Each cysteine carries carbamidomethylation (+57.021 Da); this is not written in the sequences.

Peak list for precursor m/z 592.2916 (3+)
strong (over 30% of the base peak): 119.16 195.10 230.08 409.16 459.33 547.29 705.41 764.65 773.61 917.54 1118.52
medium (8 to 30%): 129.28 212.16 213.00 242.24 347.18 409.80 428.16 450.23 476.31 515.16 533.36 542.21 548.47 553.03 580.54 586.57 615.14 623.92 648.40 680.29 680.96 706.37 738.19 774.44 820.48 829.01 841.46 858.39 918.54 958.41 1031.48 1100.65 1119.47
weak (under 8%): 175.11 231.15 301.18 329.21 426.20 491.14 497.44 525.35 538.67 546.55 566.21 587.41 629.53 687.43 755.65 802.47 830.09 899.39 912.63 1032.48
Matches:
- TQADLKSNPDGTAETAR	99%
Mass error: +2.1 ppm | Matched intensity: 60% | Protein: Uncharacterized protein (TK0001_5218, A0A2N9AWT6) | Protein's organism: Methylorubrum extorquens | Measured neutral mass: 1773.853 Da | Order not shown by the fragments: T1-Q2, T15-A16
Annotated peaks:
773.61: y15²⁺
230.08: b2
917.54: y9
705.41: y7
459.33: y9²⁺
547.29: y5
1118.52: y11
738.19: y14²⁺
680.29: y13²⁺
623.92: y12²⁺
586.57: p-H2O³⁺
1119.47: y11 iso1
820.48: y8
918.54: y9 iso1
476.31: y4
1031.48: y10
841.46: b8-NH3
858.39: b8
706.37: y7 iso1
450.23: y9-H2O²⁺
347.18: y3
615.14: b12²⁺ or y12-H2O²⁺
648.40: y6
212.16: b2-H2O
548.47: y5 iso1
687.43: y7-H2O
175.11: y1
1032.48: y10 iso1
899.39: y9-H2O
301.18: b3
802.47: y8-H2O

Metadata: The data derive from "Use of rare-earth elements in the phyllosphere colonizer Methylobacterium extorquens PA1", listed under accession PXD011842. The analysed material came from Methylorubrum extorquens PA1. Sample details: strain: PA1; material: bacterial cells; setting: in planta (Arabidopsis thaliana phyllosphere). Proteins were subjected to digestion with trypsin. Recorded with HCD fragmentation (instrument: Orbitrap Fusion). Fragment tolerance: 0.5 m/z.